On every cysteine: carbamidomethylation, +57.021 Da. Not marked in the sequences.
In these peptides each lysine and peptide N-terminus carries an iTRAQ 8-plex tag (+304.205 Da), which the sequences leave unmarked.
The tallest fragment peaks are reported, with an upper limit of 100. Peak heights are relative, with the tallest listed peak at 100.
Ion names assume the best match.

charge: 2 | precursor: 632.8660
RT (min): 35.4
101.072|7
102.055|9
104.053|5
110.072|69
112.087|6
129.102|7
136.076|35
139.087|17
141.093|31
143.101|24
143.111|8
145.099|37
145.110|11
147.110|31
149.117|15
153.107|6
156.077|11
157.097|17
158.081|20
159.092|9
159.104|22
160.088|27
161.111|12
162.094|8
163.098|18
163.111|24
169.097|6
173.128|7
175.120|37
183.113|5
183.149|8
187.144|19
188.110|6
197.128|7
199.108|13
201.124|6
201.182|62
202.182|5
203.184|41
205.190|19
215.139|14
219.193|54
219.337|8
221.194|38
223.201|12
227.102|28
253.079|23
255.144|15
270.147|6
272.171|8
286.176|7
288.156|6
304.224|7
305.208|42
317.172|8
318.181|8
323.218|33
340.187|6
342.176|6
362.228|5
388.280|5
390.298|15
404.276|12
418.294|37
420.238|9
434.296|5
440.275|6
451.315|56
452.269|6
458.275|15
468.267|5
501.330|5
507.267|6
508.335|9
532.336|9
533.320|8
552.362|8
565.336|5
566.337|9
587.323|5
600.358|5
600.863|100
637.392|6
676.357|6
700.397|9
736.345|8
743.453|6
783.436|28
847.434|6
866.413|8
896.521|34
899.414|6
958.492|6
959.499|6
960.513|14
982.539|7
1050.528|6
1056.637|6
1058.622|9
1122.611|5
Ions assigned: 175.120: y1; 272.171: y2; 458.275: y4; 587.323: y5; 700.397: y6; 847.434: y7; 418.294: b1; 565.336: b2; 255.144: y2-NH3; 342.176: y3-NH3; 783.436: y7-CH4SO; 390.298: a1; 600.863: p-CH4SO++; 102.055: Imm-E; 104.053: Imm-M; 112.087: Imm-R-NH3
Proposed sequence: IM(+15.99)LEVSPR
Confidence in the match: probable, 90%
Could also be: none found
Modifications: oxidation on M2 | Precursor error: +0.9 ppm | Intensity explained: 19% | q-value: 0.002 | Source protein: Beta-1,3-glucan-binding protein (P81182) | Location: 527-534 | Protein's organism: Penaeus vannamei | Measured neutral mass: 1263.717 Da | Residues whose order the peaks leave open: V5-S6

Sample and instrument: Sample origin: Penaeus vannamei. Sample conditions: material: hepatopancreas; treatment: white spot syndrome virus infection; time: 12 h post infection. Enzyme used for proteolysis: trypsin. Which instrument? Q Exactive HF.